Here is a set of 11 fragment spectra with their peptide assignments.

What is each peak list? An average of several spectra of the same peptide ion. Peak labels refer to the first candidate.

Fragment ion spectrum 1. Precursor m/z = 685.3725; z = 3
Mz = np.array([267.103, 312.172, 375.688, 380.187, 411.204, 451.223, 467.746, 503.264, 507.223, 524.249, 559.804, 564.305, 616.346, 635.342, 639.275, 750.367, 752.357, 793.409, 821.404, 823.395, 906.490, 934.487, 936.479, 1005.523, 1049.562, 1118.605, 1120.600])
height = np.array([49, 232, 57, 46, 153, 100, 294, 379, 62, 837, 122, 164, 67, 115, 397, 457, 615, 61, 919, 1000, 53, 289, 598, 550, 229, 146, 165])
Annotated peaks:
- 312.172: y2 +HR
- 524.249: y4 +PD
- 639.275: y5 +D
- 752.357: y6 +L
- 823.395: y7 +A
- 936.479: y8 +L
- 1049.562: y9 +L
- 1120.600: y10 +A
- 267.103: b2 +HE
- 380.187: b3 +L
- 451.223: b4 +A
- 564.305: b5 +L
- 635.342: b6 +A
- 750.367: b7 +D
- 375.688: b7++
- 821.404: b8 +A
- 411.204: b8++
- 934.487: b9 +L
- 467.746: b9++
- 1005.523: b10 +A
- 503.264: b10++
- 1118.605: b11 +L
- 559.804: b11++
- 616.346: b12++ +L
- 507.223: y4-NH3
- 793.409: a8
- 906.490: a9
Candidate: HELALADALALLALDPDHR
Assignment confidence: 0.99
Molecular formula: C91H148N26O28

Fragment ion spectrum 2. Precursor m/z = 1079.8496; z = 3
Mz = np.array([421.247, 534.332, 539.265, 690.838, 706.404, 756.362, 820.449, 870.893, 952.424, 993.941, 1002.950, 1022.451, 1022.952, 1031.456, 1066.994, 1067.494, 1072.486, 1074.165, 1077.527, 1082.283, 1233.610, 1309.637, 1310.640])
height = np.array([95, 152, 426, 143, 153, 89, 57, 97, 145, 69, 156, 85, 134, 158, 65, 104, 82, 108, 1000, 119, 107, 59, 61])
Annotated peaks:
- 706.404: y6
- 820.449: y7 +N
- 1077.527: y9 +PC(+57.02)
- 539.265: y9++
- 1233.610: y11 +GV
- 421.247: b4
- 534.332: b5 +I
- 1309.637: b13
- 690.838: b14++ +A
- 756.362: b15++ +M
- 870.893: b18++ +GGD
- 952.424: b19++ +Y
- 1002.950: b20++ +T
- 1031.456: b21++ +G
- 993.941: b20-H2O++
- 1022.451: b21-H2O++
- 1022.952: b21-NH3++
- 1072.486: b22-NH3++
- 1074.165: precursor-NH3+++
- 1310.640: b13 13C
Candidate: HVAIIGPSANDAYAMGGDYTGVPC(+57.02)NPTTFLK
Assignment confidence: 0.90
Molecular formula: C143H217N37O45S2

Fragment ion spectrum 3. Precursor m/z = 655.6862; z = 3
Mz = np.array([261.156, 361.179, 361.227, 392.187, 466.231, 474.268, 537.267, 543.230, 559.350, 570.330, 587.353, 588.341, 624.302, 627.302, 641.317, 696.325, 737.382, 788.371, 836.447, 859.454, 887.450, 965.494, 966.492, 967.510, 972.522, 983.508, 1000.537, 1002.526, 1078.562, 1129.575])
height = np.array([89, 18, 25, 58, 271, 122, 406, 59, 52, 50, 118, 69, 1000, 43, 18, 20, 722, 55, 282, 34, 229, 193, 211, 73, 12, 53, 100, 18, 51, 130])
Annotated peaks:
- 466.231: y4
- 537.267: y5 +A
- 624.302: y6 +S
- 737.382: y7 +L
- 836.447: y8 +V
- 965.494: y9 +E
- 1078.562: y10 +I
- 261.156: b2 +LF
- 474.268: b4 +VN
- 587.353: b5 +I
- 887.450: b8 +GDQ
- 1000.537: b9 +I
- 1129.575: b10 +E
- 392.187: y3-NH3
- 570.330: b5-NH3
- 983.508: b9-NH3
- 559.350: a5
- 859.454: a8
- 361.179: internal-FVN
- 966.492: y9 13C
- 967.510: y9 13C2
Candidate: LFVNIGDQIEVLSAGAYR
Assignment confidence: 0.99
Molecular formula: C89H141N23O27

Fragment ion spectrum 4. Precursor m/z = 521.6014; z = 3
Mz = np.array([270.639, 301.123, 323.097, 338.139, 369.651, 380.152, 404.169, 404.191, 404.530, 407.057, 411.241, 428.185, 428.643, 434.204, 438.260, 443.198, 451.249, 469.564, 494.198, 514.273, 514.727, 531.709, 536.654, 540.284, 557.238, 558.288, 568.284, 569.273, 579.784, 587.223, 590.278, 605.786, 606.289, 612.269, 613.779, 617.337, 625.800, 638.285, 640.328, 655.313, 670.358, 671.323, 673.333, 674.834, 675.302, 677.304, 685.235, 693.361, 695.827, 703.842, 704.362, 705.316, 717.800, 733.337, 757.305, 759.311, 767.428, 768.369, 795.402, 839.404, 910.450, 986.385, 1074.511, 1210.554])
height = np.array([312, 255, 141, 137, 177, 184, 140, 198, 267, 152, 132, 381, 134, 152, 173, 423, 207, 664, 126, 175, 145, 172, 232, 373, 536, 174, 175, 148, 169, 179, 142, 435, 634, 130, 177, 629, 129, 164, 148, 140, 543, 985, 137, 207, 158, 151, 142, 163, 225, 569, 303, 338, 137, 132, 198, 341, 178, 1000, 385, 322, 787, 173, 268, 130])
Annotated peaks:
- 411.241: y3 +HVR
- 540.284: y4 +E
- 270.639: y4++
- 671.323: y5 +M
- 768.369: y6 +P
- 839.404: y7 +A
- 910.450: y8 +A
- 1210.554: y10 +HY
- 605.786: y10++
- 655.313: y11++ +V
- 703.842: y12++ +P
- 469.564: y12+++
- 795.402: b8
- 443.198: internal-HYAA
- 568.284: internal-PVHYA
- 606.289: y10++ 13C
Candidate: GVPVHYAAPMEHVR
Assignment confidence: 0.99
Molecular formula: C70H107N21O18S

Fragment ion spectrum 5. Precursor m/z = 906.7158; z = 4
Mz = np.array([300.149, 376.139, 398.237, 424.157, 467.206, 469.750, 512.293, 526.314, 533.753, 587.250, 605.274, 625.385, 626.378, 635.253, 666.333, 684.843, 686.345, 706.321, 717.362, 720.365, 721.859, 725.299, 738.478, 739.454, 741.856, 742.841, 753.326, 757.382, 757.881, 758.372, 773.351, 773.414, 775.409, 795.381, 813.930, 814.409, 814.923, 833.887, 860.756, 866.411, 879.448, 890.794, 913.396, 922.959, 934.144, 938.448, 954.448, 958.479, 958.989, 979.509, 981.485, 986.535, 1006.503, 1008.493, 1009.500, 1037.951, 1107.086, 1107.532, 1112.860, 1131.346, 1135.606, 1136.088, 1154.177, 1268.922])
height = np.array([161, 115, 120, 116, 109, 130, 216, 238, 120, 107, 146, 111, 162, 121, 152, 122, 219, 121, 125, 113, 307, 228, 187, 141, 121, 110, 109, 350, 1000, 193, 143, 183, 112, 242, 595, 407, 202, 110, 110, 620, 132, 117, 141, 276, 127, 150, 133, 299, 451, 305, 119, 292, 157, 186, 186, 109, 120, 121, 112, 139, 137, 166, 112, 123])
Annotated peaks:
- 686.345: y12++
- 721.859: y13++ +A
- 757.382: y14++ +A
- 813.930: y15++ +L
- 879.448: y16++ +M
- 922.959: y17++ +S
- 958.479: y18++ +A
- 1107.086: y21++ +ALL
- 1135.606: y22++ +G
- 934.144: y28+++
- 300.149: b3 +IAD
- 725.299: b6 +YFD
- 1008.493: b9 +VIA
- 1006.503: y19-NH3++
- 958.989: y18++ 13C
- 1009.500: b9 13C
Candidate: IADYFDVIAGTSTGALLASMLAAPDENNRPLFAAK
Assignment confidence: 0.90
Molecular formula: C162H255N41O51S

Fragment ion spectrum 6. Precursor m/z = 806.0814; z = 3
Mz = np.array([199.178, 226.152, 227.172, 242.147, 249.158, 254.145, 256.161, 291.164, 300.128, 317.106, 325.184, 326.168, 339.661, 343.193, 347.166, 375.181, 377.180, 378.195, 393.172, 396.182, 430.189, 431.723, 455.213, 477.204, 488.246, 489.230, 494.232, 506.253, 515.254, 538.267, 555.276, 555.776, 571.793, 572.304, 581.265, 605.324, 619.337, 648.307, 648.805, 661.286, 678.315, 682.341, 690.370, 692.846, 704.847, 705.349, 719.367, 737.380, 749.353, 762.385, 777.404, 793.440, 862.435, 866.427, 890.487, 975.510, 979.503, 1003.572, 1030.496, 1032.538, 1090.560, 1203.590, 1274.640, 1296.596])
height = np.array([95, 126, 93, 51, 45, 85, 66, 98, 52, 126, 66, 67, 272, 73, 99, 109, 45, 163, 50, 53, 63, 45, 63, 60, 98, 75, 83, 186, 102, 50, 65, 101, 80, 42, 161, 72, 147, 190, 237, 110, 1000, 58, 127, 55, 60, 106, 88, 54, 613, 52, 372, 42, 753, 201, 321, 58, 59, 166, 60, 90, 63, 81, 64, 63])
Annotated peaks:
- 347.166: y3 +GDR
- 494.232: y4 +F
- 581.265: y5 +S
- 678.315: y6 +P
- 339.661: y6++
- 749.353: y7 +A
- 375.181: y7++
- 862.435: y8 +I
- 431.723: y8++
- 975.510: y9 +I
- 1032.538: y10 +G
- 1203.590: y12 +NG
- 1274.640: y13 +A
- 256.161: b3 +LAA
- 343.193: b4 +S
- 506.253: b5 +Y
- 605.324: b6 +V
- 719.367: b7 +N
- 866.427: b8 +F
- 477.204: y4-NH3
- 661.286: y6-NH3
- 325.184: b4-H2O
- 488.246: b5-H2O
- 199.178: internal-II-CO
- 227.172: internal-II
- 300.128: internal-ANGG
- 377.180: internal-YVN
- 393.172: internal-AASY
- 538.267: internal-NFYI
Candidate: LAASYVNFYIANGGIIAPSFGDR
Assignment confidence: 0.99
Molecular formula: C112H166N28O32

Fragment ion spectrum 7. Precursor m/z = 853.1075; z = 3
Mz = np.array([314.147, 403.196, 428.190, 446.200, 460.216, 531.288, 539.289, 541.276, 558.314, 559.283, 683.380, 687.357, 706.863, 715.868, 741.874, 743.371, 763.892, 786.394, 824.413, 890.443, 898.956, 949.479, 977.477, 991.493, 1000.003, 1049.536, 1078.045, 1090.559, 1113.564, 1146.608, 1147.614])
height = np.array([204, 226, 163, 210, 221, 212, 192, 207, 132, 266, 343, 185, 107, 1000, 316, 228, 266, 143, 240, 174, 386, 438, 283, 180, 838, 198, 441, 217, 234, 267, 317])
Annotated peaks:
- 558.314: y5
- 687.357: y6 +E
- 824.413: y7 +H
- 763.892: y14++
- 898.956: y17++ +GNV
- 949.479: y18++ +T
- 1000.003: y19++ +T
- 1049.536: y20++ +V
- 1078.045: y21++ +G
- 1113.564: y22++ +A
- 786.394: y23+++ +M
- 403.196: b4
- 460.216: b5 +G
- 559.283: b6 +V
- 890.443: y17-NH3++
- 314.147: b3-H2O
- 541.276: b6-H2O
- 743.371: b8-H2O
- 531.288: a6
Candidate: ISMAGVTTGNVGYLANAIHEVTKPN
Assignment confidence: 0.90
Molecular formula: C111H181N31O36S

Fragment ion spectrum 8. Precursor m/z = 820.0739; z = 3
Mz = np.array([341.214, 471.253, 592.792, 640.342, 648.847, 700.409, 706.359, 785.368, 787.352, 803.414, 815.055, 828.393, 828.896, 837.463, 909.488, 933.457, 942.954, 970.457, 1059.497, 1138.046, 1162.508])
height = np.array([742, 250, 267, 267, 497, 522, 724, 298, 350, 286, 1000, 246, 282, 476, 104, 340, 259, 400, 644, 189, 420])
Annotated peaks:
- 341.214: y3 +PPK
- 803.414: y7
- 1162.508: y10 +DDE
- 700.409: b6
- 837.463: b7 +H
- 648.847: b11++
- 706.359: b12++ +D
- 828.393: b14++ +DE
- 1059.497: b18++
- 471.253: y4-NH3
- 640.342: b11-NH3++
- 933.457: b16-H2O++
- 828.896: b14++ 13C
Candidate: LAYRPVHMNTLDDEVESFPPK
Assignment confidence: 0.90
Molecular formula: C110H168N28O34S

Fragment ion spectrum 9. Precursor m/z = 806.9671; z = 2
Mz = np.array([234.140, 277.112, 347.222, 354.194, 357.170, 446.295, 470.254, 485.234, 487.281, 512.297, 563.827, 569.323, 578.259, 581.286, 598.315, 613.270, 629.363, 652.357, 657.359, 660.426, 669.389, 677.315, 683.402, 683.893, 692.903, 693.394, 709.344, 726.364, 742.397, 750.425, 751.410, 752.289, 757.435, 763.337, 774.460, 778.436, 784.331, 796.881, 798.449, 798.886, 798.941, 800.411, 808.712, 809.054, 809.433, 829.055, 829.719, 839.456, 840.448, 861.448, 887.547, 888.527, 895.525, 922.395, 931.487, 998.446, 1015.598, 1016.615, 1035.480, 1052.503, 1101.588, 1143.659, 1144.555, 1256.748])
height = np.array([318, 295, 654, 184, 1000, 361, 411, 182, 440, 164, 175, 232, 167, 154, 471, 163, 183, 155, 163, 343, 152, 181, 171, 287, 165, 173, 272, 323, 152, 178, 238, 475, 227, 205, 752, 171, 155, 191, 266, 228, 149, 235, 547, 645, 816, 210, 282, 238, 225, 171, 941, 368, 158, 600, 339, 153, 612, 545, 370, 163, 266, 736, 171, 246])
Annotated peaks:
- 234.140: y2 +SK
- 347.222: y3 +L
- 446.295: y4 +V
- 660.426: y6 +TL
- 774.460: y7 +N
- 887.547: y8 +L
- 1015.598: y9 +Q
- 1143.659: y10 +Q
- 1256.748: y11 +L
- 692.903: y12++ +Q
- 750.425: y13++ +D
- 357.170: b3 +LDQ
- 470.254: b4 +L
- 598.315: b5 +Q
- 726.364: b6 +Q
- 839.456: b7 +L
- 757.435: y7-NH3
- 563.827: y10-NH3++
- 683.893: y12-H2O++
- 581.286: b5-NH3
- 709.344: b6-NH3
- 798.449: precursor-NH3++
- 485.234: internal-DQLQ
- 693.394: y12++ 13C
- 798.941: precursor-NH3++ 13C
- 840.448: b7 13C
- 1016.615: y9 13C
Candidate: LDQLQQLNTLVLSK
Assignment confidence: 0.99
Molecular formula: C71H125N19O23

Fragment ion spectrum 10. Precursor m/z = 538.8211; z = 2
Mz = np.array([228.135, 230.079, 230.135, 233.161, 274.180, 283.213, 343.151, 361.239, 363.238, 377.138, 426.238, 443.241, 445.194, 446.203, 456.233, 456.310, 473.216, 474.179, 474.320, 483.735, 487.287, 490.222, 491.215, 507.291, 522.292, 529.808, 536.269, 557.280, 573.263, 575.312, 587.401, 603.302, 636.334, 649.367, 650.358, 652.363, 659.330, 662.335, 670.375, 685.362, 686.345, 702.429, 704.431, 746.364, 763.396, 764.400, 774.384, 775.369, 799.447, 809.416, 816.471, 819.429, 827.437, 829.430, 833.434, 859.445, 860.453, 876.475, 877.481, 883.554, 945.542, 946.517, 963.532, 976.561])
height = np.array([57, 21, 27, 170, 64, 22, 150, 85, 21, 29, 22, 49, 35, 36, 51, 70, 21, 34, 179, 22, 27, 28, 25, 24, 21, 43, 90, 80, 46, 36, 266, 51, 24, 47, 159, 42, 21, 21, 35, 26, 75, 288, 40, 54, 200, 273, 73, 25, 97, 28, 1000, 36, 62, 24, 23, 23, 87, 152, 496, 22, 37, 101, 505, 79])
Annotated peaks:
- 361.239: y3 +TLK
- 474.320: y4 +L
- 587.401: y5 +L
- 702.429: y6 +D
- 816.471: y7 +N
- 963.532: y8 +F
- 490.222: b4
- 603.302: b5 +L
- 456.310: y4-H2O
- 946.517: y8-NH3
- 233.161: a2
- 575.312: a5
- 529.808: precursor-H2O++
- 343.151: internal-NDL
- 377.138: internal-FND
- 443.241: internal-DLLT
- 456.233: internal-NDLL
Candidate: LFNDLLTLK
Assignment confidence: 0.99
Molecular formula: C51H85N11O14

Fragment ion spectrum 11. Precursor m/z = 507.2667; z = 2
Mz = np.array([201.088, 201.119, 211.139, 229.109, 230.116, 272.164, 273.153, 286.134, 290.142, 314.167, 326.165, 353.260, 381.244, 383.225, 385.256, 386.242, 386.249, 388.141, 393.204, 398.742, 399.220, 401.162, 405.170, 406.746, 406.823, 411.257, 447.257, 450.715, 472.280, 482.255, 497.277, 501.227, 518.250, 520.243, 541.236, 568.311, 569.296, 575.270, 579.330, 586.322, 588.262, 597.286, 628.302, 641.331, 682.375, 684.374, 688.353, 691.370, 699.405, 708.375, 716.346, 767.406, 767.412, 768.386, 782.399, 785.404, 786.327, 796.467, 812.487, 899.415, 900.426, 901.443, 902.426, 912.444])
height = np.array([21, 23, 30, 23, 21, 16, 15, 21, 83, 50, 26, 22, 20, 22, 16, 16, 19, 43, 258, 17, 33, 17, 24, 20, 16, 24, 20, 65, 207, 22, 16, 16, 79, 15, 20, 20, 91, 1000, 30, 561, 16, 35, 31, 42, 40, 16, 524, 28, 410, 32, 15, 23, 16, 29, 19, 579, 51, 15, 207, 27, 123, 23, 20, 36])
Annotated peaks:
- 290.142: y2 +DR
- 405.170: y3 +D
- 518.250: y4 +L
- 575.270: y5 +G
- 688.353: y6 +L
- 785.404: y7 +P
- 393.204: y7++
- 900.426: y8 +D
- 450.715: y8++
- 326.165: b3 +LDP
- 388.141: y3-NH3
- 501.227: y4-NH3
- 767.406: y7-H2O
- 768.386: y7-NH3
- 201.119: a2
- 211.139: internal-PL
- 286.134: internal-GLD
- 381.244: internal-PLGL
- 399.220: internal-LGLD
- 401.162: internal-GLDD
- 901.443: y8 13C
Candidate: LDPLGLDDR
Assignment confidence: 0.99
Molecular formula: C43H72N12O16

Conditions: The sample comes from Zea mays. The technique used to fragment the peptides was CID.